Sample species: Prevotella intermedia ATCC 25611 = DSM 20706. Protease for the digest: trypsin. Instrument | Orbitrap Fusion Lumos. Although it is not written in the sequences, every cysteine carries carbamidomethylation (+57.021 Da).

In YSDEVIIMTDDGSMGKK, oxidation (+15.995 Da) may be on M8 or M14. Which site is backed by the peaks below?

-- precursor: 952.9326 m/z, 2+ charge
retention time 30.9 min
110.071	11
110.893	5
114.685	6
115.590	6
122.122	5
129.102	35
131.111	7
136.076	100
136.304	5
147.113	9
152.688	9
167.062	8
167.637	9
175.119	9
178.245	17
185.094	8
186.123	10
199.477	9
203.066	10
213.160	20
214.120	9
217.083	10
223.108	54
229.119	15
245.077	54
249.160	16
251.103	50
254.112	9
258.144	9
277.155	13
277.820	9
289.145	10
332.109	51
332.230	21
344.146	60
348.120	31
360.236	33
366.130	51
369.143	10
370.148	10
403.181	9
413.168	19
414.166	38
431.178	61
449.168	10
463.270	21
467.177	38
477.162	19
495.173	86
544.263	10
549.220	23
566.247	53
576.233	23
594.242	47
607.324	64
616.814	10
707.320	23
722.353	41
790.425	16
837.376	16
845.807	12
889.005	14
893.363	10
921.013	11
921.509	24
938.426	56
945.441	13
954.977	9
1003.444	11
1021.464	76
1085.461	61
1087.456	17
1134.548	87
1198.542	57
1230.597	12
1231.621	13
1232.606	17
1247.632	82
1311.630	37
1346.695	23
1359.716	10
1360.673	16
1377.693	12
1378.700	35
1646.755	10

Ion(s) y6+ at 607.324, y7+ at 722.353 and y9+ at 938.426: match for M8, no match for M14. The answer is M8, corresponding to YSDEVIIM[Oxidation]TDDGSMGKK.

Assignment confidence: 0.99
Matched peaks:
- y1-H2O+, 129.10
- Imm-Y, 136.08
- y1+, 147.11
- a2+, 223.11
- b2+, 251.10
- int(SDE), 332.11
- y3+, 332.23
- int(DEV), 344.15
- b3-H2O+, 348.12
- b3+, 366.13
- int(SDEV), 431.18
- y4+, 463.27
- a4+, 467.18
- b4-H2O+, 477.16
- b4+, 495.17
- a5+, 566.25
- b5-H2O+, 576.23
- b5+, 594.24
- y6+, 607.32
- b6+, 707.32
- y7+, 722.35
- y8+, 837.38
- y9+, 938.43
- y10-CH4SO+, 1021.46
- y10+, 1085.46
- y11-CH4SO+, 1134.55
- y11+, 1198.54
- y12-CH4SO+, 1247.63
- y12+, 1311.63
- y13-CH4SO+, 1346.70